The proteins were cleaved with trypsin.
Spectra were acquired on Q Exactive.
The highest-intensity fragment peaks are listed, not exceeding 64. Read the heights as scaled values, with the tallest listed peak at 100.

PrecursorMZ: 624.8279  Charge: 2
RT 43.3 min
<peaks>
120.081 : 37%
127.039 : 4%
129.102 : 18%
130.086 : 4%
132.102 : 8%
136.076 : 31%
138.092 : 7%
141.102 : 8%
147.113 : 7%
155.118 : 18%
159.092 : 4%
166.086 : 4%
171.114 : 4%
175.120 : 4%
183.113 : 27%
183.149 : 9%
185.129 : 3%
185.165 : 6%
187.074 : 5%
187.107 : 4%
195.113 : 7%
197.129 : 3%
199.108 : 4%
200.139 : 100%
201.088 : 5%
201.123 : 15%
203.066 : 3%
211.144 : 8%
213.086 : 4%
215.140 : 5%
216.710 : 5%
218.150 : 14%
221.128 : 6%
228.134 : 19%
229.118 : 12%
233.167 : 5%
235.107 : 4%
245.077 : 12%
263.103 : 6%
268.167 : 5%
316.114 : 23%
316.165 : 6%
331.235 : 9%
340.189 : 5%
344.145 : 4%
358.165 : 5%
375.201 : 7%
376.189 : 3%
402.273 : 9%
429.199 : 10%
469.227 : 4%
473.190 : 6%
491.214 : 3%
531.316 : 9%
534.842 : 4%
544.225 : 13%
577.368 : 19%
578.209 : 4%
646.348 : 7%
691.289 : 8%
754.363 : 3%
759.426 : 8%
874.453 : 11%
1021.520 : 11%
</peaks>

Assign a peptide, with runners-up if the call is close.
NLFDIDEAIAK, firm

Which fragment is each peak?
147.113 [y1], 218.150 [y2], 331.235 [y3], 402.273 [y4], 531.316 [y5], 646.348 [y6], 759.426 [y7], 874.453 [y8], 1021.520 [y9], 228.134 [b2], 375.201 [b3], 129.102 [y1-18], 130.086 [y1-17], 201.123 [y2-17], 200.139 [a2], 185.129 [internal AI], 201.088 [internal EA], 229.118 [internal DI], 235.107 [internal FD-28], 245.077 [internal DE], 263.103 [internal FD], 316.114 [internal DEA], 344.145 [internal DID], 376.189 [internal LFD], 429.199 [internal IDEA], 473.190 [internal DIDE], 491.214 [internal FDID], 120.081 [immonium F]

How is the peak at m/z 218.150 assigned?
m/z: 218.150 | Ion: y2 | Description: the last 2 residues (AK), charge 1+

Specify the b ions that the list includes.
b2 and b3.